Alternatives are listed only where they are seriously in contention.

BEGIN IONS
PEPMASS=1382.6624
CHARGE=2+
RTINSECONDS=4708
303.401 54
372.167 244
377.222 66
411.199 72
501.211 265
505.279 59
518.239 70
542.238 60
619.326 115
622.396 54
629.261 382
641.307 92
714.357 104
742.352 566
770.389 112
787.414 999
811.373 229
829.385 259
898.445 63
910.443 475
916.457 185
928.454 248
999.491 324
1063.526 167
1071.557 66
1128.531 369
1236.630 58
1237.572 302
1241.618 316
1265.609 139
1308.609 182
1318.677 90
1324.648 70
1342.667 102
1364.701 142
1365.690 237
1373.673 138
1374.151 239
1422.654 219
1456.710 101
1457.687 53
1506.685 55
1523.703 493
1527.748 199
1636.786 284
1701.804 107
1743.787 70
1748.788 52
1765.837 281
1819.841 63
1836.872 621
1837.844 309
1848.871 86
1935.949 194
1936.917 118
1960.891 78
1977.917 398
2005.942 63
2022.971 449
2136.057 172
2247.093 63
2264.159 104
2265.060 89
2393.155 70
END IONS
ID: AYHEQLSVAEITNAC[Propionamide]FEPANQMVK
Estimated confidence: 0.99
Molecular formula: C120H186N32O39S2 | Mass error: +3.8 ppm | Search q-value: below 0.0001 | Observed mass: 2763.310 Da | Residues whose order the peaks leave open: A1-Y2, P18-A19, M22-K24
Peaks accounted for: 377.222 y3, 505.279 y4, 619.326 y5, 787.414 y7, 916.457 y8, 1063.526 y9, 1237.572 y10, 1308.609 y11, 1422.654 y12, 1523.703 y13, 1636.786 y14, 1765.837 y15, 1836.872 y16, 1935.949 y17, 2022.971 y18, 2136.057 y19, 2393.155 y21, 1265.609 y22++, 372.167 b3, 501.211 b4, 742.352 b6, 829.385 b7, 928.454 b8, 999.491 b9, 1128.531 b10, 1241.618 b11, 1342.667 b12, 1456.710 b13, 1527.748 b14, 1701.804 b15, 1848.871 b16, 1977.917 b17, 770.389 y7-NH3, 898.445 y8-H2O, 1506.685 y13-NH3, 1748.788 y15-NH3, 1819.841 y16-NH3, 2005.942 y18-NH3, 2247.093 y20-NH3, 811.373 b7-H2O, 910.443 b8-H2O, 1324.648 b12-H2O, 1960.891 b17-NH3, 714.357 a6, 1374.151 precursor-NH3++, 411.199 int(PANQ), 542.238 int(PANQM), 641.307 int(PANQMV)

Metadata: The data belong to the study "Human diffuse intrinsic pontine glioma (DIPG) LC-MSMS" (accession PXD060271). Species sampled: Homo sapiens. The proteins had been digested by trypsin. Which instrument and fragmentation? Q Exactive HF and HCD.